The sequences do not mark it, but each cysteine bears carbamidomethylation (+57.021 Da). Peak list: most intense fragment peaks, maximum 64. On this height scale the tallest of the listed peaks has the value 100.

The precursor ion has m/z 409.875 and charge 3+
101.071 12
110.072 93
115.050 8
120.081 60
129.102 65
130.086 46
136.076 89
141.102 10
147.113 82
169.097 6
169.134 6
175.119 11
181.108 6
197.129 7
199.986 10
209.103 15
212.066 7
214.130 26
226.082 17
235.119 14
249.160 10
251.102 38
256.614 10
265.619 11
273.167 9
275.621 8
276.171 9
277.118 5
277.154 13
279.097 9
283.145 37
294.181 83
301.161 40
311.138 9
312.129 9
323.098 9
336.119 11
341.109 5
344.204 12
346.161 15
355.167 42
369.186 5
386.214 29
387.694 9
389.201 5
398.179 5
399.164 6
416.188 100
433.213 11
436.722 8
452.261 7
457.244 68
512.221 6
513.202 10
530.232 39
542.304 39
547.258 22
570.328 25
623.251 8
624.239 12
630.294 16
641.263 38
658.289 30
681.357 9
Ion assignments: 147.113 [y1], 294.181 [y2], 457.244 [y3], 570.328 [y4], 214.130 [b2], 301.161 [b3], 416.188 [b4], 530.232 [b5], 265.619 [b5 2+], 658.289 [b6], 129.102 [y1-H2O], 130.086 [y1-NH3], 276.171 [y2-H2O], 277.154 [y2-NH3], 681.357 [y5-NH3], 398.179 [b4-H2O], 399.164 [b4-NH3], 512.221 [b5-H2O], 513.202 [b5-NH3], 256.614 [b5-H2O 2+], 641.263 [b6-NH3], 273.167 [a3], 630.294 [a6], 283.145 [int(YF-CO)], 311.138 [int(YF)], 101.071 [imm. Q], 120.081 [imm. F], 136.076 [imm. Y]
Call: RGSDNQLYFK, secure
Modifications: none; Elemental formula: C54H82N16O17; Theoretical neutral mass: 1226.6044 Da; Bond coverage: 8 of 9; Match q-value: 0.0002; Observed mass: 1226.603 Da

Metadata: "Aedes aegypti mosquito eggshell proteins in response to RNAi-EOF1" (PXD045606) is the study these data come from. Species: Aedes aegypti aegypti. Conditions of this sample: material: eggshell from mature ovarian follicles; extract: 6 M guanidine hydrochloride extraction, gel band; time: 4 days after blood meal. Proteolytic enzyme: trypsin. Mass spectrometer used: Q Exactive Plus.